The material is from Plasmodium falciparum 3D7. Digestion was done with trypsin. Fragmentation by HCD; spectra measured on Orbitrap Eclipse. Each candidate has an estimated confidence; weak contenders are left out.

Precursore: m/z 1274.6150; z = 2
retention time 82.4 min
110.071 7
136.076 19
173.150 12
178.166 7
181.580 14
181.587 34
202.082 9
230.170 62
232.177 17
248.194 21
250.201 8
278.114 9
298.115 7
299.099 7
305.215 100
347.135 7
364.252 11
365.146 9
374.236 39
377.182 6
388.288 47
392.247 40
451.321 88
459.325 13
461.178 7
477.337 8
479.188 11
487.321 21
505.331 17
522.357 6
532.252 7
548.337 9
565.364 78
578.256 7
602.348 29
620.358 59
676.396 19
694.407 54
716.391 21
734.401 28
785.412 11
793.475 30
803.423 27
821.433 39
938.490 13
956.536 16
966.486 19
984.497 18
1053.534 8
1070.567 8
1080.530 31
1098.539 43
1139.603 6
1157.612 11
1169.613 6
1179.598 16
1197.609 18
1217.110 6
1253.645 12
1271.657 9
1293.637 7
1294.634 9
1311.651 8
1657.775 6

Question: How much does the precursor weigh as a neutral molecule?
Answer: Result 2547.215 Da; calc: (m/z − 1.00728) × 2.

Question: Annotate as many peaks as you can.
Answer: 136.076: imm(Y) | 202.082: int NS | 278.114: int YN | 305.215: cleaved tag | 347.135: int NSY-H2O | 364.252: a1 | 365.146: int NSY | 377.182: int YNV | 392.247: b1 | 451.321: y1 | 477.337: a2 | 479.188: int NSYN | 487.321: b2-H2O | 505.331: b2 | 548.337: y2-NH3 | 565.364: y2 | 602.348: b3-H2O | 620.358: b3 | 676.396: y3-H2O | 694.407: y3 | 716.391: b4-H2O | 734.401: b4 | 793.475: y4 | 803.423: b5-H2O | 821.433: b5 | 956.536: y5 | 966.486: b6-H2O | 984.497: b6 | 1080.530: b7-H2O | 1098.539: b7 | 1139.603: y7-H3PO4 | 1169.613: a8 | 1179.598: b8-H2O | 1197.609: b8 | 1253.645: y8-H3PO4 | 1293.637: b9-H2O | 1294.634: b9-NH3 | 1311.651: b9 | 1657.775: b12-H3PO4

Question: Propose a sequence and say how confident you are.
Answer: [TMTpro]-SLDNSYNVNS[Phospho]NYVENK[TMTpro]
Conf.: secure

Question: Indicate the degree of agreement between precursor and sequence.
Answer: Compared with the calculated m/z (1274.6143), the error amounts to +0.6 ppm.

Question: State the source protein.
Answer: Uncharacterized protein (PF3D7_0306100, O97243), residues 377 to 392.

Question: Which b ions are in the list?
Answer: b1, b2, b3, b4, b5, b6, b7, b8 and b9.

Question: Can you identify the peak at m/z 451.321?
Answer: Identity of m/z 451.321: y1 - the last residue (K), charge 1+.